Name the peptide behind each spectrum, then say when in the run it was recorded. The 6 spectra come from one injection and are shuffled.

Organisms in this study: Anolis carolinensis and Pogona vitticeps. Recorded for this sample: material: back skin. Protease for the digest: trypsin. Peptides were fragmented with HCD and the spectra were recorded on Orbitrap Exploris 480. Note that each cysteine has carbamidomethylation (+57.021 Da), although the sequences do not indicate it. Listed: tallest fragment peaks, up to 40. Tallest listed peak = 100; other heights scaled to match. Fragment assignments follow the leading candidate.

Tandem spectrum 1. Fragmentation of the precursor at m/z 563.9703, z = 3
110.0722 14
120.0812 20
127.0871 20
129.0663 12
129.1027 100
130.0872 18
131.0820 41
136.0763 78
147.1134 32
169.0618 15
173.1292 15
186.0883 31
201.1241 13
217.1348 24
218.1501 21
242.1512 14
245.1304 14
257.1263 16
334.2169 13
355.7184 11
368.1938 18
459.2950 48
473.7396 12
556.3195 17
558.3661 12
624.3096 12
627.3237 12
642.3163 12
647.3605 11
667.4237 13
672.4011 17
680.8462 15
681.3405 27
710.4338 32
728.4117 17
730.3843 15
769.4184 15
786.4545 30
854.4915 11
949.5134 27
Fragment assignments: 147.1134 y1 +K | 218.1501 y2 +A | 459.2950 y5 +GAL | 558.3661 y6 +V | 672.4011 y7 +N | 786.4545 y8 +N | 949.5134 y9 +Y | 186.0883 b2 +GQ | 642.3163 b6 | 129.1027 y1-18 | 130.0872 y1-17 | 201.1241 y2-17 | 769.4184 y8-17 | 169.0618 b2-17 | 368.1938 b4-18 | 624.3096 b6-18 | 129.0663 internal-GA | 242.1512 internal-GAL | 257.1263 internal-QQ | 136.0763 immonium Y
Possible identities:
#1 GQTVQQVYNNVGALAK (99%)
RT (min): 62.4

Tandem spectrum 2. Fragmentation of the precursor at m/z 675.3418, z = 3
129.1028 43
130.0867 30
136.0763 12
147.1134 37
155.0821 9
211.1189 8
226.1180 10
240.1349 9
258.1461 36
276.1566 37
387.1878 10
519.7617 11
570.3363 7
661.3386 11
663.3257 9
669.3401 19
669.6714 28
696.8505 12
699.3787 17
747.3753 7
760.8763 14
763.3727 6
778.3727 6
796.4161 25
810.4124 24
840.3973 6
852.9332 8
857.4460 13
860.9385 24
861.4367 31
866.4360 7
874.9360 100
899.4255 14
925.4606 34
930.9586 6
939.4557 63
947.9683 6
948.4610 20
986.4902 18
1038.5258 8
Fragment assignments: 147.1134 y1 +K | 276.1566 y2 +E | 1038.5258 y8 | 519.7617 y8^2 | 663.3257 y11^2 +TGE | 778.3727 y13^2 +TE | 570.3363 b5 | 699.3787 b6 +E | 857.4460 b8 +TG | 986.4902 b9 +E | 696.8505 b12^2 +YSR | 760.8763 b13^2 +Q | 810.4124 b14^2 +V | 874.9360 b15^2 +E | 939.4557 b16^2 +E | 129.1028 y1-18 | 130.0867 y1-17 | 258.1461 y2-18 | 387.1878 y3-18 | 211.1189 b2-17 | 669.3401 p-18^3 | 669.6714 p-17^3 | 136.0763 immonium Y
Possible identities:
#1 ARLQTETGEYSRQVEEK (99%)
RT (min): 25.9

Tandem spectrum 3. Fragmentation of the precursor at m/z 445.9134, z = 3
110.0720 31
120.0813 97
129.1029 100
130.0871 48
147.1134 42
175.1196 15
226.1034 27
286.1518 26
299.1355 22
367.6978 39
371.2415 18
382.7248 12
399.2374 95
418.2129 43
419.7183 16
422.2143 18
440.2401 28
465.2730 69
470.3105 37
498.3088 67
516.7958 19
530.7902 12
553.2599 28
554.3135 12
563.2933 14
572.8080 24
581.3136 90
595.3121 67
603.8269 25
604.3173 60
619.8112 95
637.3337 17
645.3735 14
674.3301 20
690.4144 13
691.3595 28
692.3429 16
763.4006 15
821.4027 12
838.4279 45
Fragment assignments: 147.1134 y1 +K | 563.2933 y4 +RME | 691.3595 y5 +Q | 838.4279 y6 +F | 419.7183 y6^2 | 286.1518 b2 +RE | 399.2374 b3 +L | 498.3088 b4 +V | 645.3735 b5 +F | 465.2730 b7^2 +QR | 530.7902 b8^2 +M | 595.3121 b9^2 +E | 129.1029 y1-18 | 130.0871 y1-17 | 674.3301 y5-17 | 821.4027 y6-17 | 516.7958 y8-18^2 | 581.3136 y9-18^2 | 371.2415 a3 | 470.3105 a4 | 440.2401 p-17^3 | 120.0813 immonium F
Possible identities:
#1 RELVFQRMEK (99%)
RT (min): 34.0

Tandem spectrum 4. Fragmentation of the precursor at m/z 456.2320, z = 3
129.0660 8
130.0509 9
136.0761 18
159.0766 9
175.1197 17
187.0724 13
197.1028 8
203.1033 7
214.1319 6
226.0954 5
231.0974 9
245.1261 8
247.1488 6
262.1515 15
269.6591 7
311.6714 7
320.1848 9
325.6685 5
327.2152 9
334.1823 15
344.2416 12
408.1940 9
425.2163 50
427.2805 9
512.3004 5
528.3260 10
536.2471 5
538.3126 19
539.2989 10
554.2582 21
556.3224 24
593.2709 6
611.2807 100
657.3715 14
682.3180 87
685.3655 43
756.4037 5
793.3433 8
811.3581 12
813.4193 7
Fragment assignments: 175.1197 y1 +R | 262.1515 y2 +S | 425.2163 y3 +Y | 554.2582 y4 +E | 611.2807 y5 +G | 682.3180 y6 +A | 811.3581 y7 +E | 214.1319 b2 +GR | 327.2152 b3 +L | 556.3224 b5 +QT | 685.3655 b6 +E | 756.4037 b7 +A | 813.4193 b8 +G | 245.1261 y2-17 | 408.1940 y3-17 | 536.2471 y4-18 | 593.2709 y5-18 | 793.3433 y7-18 | 197.1028 b2-17 | 538.3126 b5-18 | 539.2989 b5-17 | 269.6591 b5-18^2 | 334.1823 b6-18^2 | 528.3260 a5 | 657.3715 a6 | 129.0660 internal-AG | 159.0766 internal-GE-28 | 187.0724 internal-GE | 203.1033 internal-TE-28 | 231.0974 internal-TE | 136.0761 immonium Y
Possible identities:
#1 GRLQTEAGEYSR (99%)
RT (min): 23.8

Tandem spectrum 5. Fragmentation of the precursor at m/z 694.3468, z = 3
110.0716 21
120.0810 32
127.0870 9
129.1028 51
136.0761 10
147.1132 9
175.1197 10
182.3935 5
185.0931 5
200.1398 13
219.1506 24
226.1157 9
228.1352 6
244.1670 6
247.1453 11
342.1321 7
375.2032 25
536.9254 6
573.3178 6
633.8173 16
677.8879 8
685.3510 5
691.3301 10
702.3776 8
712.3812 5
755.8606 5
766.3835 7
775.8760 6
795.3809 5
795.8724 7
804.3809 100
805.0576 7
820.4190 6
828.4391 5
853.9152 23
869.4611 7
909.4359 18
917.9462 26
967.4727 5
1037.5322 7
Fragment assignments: 175.1197 y1 +R | 633.8173 y10^2 | 691.3301 y11^2 +D | 755.8606 y12^2 +E | 804.3809 y13^2 +P | 853.9152 y14^2 +V | 917.9462 y15^2 +Q | 967.4727 y16^2 +V | 247.1453 b2 +FV | 375.2032 b3 +Q | 795.3809 y13-18^2 | 795.8724 y13-17^2 | 909.4359 y15-17^2 | 219.1506 a2 | 200.1398 internal-VQ-28 | 228.1352 internal-VQ | 342.1321 internal-PED | 120.0810 immonium F
Possible identities:
#1 FVQVPEDITVEEGRFCR (99%)
RT (min): 69.6

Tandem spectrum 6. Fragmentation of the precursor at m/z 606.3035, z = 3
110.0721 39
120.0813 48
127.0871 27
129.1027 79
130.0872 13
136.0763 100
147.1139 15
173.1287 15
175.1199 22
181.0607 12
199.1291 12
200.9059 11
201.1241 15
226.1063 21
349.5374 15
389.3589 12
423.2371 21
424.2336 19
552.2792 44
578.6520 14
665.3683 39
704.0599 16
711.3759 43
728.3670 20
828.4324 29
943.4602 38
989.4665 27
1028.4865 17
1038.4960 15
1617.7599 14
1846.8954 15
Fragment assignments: 175.1199 y1 +R | 423.2371 y3 +FT | 552.2792 y4 +E | 665.3683 y5 +I | 828.4324 y6 +Y | 943.4602 y7 +D | 711.3759 b7 | 989.4665 b9 +YD | 120.0813 immonium F | 136.0763 immonium Y
Possible identities:
#1 GRELPSAYDYIEFTR (99%)
RT (min): 72.9